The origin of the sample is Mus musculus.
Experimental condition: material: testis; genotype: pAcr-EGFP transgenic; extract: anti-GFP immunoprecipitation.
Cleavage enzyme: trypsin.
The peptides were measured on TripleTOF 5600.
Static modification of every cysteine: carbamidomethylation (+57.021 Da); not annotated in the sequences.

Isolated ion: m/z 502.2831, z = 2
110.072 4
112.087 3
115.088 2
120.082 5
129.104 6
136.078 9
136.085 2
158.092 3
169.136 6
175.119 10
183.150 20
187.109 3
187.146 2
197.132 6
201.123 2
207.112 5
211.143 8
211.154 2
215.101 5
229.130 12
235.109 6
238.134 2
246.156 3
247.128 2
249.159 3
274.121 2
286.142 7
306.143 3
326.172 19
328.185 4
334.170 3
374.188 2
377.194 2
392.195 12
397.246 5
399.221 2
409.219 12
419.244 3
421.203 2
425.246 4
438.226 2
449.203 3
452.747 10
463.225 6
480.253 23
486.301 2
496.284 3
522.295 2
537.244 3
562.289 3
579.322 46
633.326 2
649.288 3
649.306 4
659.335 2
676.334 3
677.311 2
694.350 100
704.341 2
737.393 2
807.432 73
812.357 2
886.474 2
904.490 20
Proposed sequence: VPLDVAYAR
Reliability: secure
Modifications: none
Calculated mass: 1002.5498 Da
Mass error: +1.8 ppm
Explained intensity: 86%
Backbone bonds with an ion: 8 of 8
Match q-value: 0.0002
Protein: Plectin (Plec, Q9QXS1)
Protein's organism: Mus musculus
Precursor neutral mass: 1002.552 Da
Order not shown by the fragments: none
Assignments: 175.119: y1, 246.156: y2, 409.219: y3, 480.253: y4, 579.322: y5, 694.350: y6, 807.432: y7, 904.490: y8, 452.747: y8++, 197.132: b2, 425.246: b4, 158.092: y1-NH3, 229.130: y2-NH3, 392.195: y3-NH3, 463.225: y4-NH3, 562.289: y5-NH3, 676.334: y6-H2O, 886.474: y8-H2O, 169.136: a2, 397.246: a4, 183.150: PL-CO internal, 187.109: DV-CO internal, 207.112: AY-CO internal, 211.143: PL internal, 215.101: DV internal, 235.109: AY internal, 286.142: DVA internal, 306.143: AYA internal, 326.172: PLD internal, 328.185: LDV internal, 399.221: LDVA internal, 449.203: DVAY internal, 659.335: PLDVAY internal, 112.087: immonium R-NH3, 136.078: immonium Y